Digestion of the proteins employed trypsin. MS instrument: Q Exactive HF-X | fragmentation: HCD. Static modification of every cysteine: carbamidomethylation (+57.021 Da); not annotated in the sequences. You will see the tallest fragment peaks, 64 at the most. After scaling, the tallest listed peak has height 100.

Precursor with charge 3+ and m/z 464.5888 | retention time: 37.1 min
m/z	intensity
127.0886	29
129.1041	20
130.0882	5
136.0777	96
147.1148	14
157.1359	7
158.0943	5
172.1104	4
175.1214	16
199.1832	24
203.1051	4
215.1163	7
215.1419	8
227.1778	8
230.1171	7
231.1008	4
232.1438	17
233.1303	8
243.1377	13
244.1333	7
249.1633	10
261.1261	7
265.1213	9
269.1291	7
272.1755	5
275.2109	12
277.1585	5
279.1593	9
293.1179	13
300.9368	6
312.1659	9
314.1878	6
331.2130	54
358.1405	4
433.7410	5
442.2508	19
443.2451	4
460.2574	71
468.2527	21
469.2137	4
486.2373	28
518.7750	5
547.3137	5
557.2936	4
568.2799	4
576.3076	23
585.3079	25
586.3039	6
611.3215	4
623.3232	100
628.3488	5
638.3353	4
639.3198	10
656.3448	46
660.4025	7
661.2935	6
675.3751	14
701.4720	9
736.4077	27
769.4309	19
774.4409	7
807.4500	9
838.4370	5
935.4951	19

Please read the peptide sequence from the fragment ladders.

Precursor m/z = 464.5888, charge = 3+, neutral mass = 1390.745 Da.

Here is the y series, read from the C-terminus and starting from water plus a proton (19.018):
y1 175.1214: +156.1036 = R
y2 232.1438: +57.0224 = G
y3 331.2130: +99.0692 = V
y4 460.2574: +129.0444 = E
y5 623.3232: +163.0658 = Y
y6 736.4077: +113.0845 = L/I
y7 807.4500: +71.0423 = A
Remaining mass between the last y ion and MH+: 584.30 = a gap (residues unknown)

With a proton (1.007) as the starting point, the b ladder from the N-terminus reads:
b? 486.2373: +485.2300 = a gap (residues unknown)
b? 585.3079: +99.0706 = V
b? 656.3448: +71.0369 = A
b? 769.4309: +113.0861 = L/I

Sequence with mass gaps: [485.2300]VALYEVGR. Mass does not tell L from I, so L stands for either.

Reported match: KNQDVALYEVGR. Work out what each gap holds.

485.2300: KNQD, 485.223 by calculation
Total: 1390.720 Da calculated, 1390.745 Da from the precursor.

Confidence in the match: 0.99
Explained peaks: imm Y = 136.0777, y1-NH3 = 158.0943, y1 = 175.1214, y2-NH3 = 215.1163, y2 = 232.1438, internal LY-CO = 249.1633, internal YE-CO = 265.1213, internal LY = 277.1585, internal YE = 293.1179, y5++ = 312.1659, y3-NH3 = 314.1878, y3 = 331.2130, internal NQD = 358.1405, y4-H2O = 442.2508, y4 = 460.2574, b4-NH3 = 469.2137, b4 = 486.2373, b5-NH3 = 568.2799, b5 = 585.3079, y5 = 623.3232, a6 = 628.3488, b6-H2O = 638.3353, b6-NH3 = 639.3198, b6 = 656.3448, y6 = 736.4077, b7 = 769.4309, y7 = 807.4500
Likely co-fragmented peptide: ILETPYVGEDKK, 3+, precursor 464.59. Ions: y1 = 147.1148, b2 = 227.1778, y2 = 275.2109, y5 = 576.3076, y6 = 675.3751, y7 = 838.4370, y8 = 935.4951